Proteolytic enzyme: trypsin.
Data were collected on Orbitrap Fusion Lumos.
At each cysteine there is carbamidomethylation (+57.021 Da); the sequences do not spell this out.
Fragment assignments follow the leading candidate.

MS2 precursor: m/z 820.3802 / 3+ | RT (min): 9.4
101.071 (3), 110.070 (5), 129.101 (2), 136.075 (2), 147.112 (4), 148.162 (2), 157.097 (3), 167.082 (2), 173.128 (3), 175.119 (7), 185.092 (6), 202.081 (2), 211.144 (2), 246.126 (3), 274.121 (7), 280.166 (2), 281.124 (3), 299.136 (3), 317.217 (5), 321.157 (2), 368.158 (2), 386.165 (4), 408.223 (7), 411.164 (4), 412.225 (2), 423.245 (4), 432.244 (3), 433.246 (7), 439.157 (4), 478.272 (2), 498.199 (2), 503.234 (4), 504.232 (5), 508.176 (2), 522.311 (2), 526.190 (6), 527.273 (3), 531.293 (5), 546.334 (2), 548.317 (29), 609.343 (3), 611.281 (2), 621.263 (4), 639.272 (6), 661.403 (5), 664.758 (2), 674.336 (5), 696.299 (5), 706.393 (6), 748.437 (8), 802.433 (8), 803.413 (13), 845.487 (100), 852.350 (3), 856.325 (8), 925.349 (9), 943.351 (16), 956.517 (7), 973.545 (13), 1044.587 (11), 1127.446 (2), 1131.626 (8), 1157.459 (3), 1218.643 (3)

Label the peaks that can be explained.
101.071 imm(Q) | 110.070 imm(H) | 136.075 imm(Y) | 157.097 internal SP-CO | 167.082 internal SP-H2O | 175.119 y1 | 185.092 internal SP | 202.081 internal SN | 211.144 internal LP | 281.124 internal PSN-H2O | 299.136 internal PSN | 321.157 y2-NH3 | 386.165 internal SPSN | 411.164 a4 | 423.245 y7++ | 439.157 b4 | 478.272 y8-H2O++ | 508.176 b5-H2O | 526.190 b5 | 531.293 y4-NH3 | 548.317 y4 | 611.281 a6 | 621.263 b6-H2O | 639.272 b6 | 661.403 y5 | 664.758 b13++ | 696.299 b7 | 748.437 y6 | 845.487 y7 | 856.325 b8 | 925.349 b9-H2O | 943.351 b9 | 956.517 y8-NH3 | 973.545 y8 | 1044.587 y9 | 1127.446 b11 | 1131.626 y10 | 1218.643 y11

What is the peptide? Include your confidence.
GDEHSLGCSPSNSSAQPSLPLYR - near certain, 99%

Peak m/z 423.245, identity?
The ion at m/z 423.245 is y7++, corresponding to the last 7 residues (PSLPLYR), charge 2+.

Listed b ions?
b4, b5, b6, b7, b8, b9, b11 and b13.

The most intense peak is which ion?
Ion y7 is the peak at m/z 845.487: the last 7 residues (PSLPLYR), charge 1+.